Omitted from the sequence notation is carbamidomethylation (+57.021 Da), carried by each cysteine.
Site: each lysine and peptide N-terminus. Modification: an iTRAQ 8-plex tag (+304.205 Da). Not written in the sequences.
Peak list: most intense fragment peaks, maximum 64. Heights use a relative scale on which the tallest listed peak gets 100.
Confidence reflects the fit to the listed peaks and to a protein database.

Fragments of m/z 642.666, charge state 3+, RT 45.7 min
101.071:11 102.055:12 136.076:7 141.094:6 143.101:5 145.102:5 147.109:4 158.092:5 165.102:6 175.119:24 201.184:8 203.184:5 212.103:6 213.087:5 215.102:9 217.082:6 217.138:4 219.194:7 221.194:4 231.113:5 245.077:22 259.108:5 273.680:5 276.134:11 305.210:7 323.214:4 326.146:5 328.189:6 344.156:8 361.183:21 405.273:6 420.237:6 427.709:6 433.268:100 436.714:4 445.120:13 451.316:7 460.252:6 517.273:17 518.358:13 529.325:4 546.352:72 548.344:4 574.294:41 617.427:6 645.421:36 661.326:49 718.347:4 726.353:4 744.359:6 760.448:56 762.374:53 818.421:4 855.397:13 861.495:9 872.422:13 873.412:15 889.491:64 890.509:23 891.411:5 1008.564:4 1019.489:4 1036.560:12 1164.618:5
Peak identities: 101.071 -> imm(Q), 102.055 -> imm(E), 158.092 -> y1-NH3, 175.119 -> y1, 215.102 -> internal-VD, 217.082 -> internal-DE-CO, 245.077 -> internal-DE, 276.134 -> internal-FQ, 305.210 -> cleaved tag, 328.189 -> internal-LVD, 344.156 -> y3-NH3, 361.183 -> y3, 405.273 -> a1, 433.268 -> b1, 436.714 -> y9-H2O 2+, 460.252 -> y4, 517.273 -> y5, 518.358 -> a2, 529.325 -> b2-NH3, 546.352 -> b2, 574.294 -> y6, 617.427 -> a3, 645.421 -> b3, 661.326 -> y7, 744.359 -> y8-H2O, 760.448 -> b4, 762.374 -> y8, 861.495 -> a5, 872.422 -> y9-H2O, 873.412 -> y9-NH3, 889.491 -> b5, 890.509 -> b5 iso1, 1008.564 -> a6, 1019.489 -> y10-H2O, 1036.560 -> b6, 1164.618 -> b7
Suggested sequence: QLVDEFQTSGGVGER (high, 99%)
Modifications: only the fixed ones | Molecular formula: C75[13C]7H132N23[15N]O29 | Theoretical neutral mass: 1924.9797 Da | Matched intensity: 83% | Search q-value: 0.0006 | Source protein: Carnitine O-acetyltransferase (Crat, Q704S8) | Protein positions: 68-82 | Residues the ladder does not order: G13-E14

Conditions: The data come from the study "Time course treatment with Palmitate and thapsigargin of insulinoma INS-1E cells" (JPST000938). The sample was obtained from Rattus rattus. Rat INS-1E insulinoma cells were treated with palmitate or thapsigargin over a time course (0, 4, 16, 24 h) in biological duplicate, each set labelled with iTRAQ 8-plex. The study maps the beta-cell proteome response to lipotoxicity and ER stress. Cleaved with trypsin. Peptides were fragmented with HCD and the spectra were recorded on LTQ Orbitrap Velos.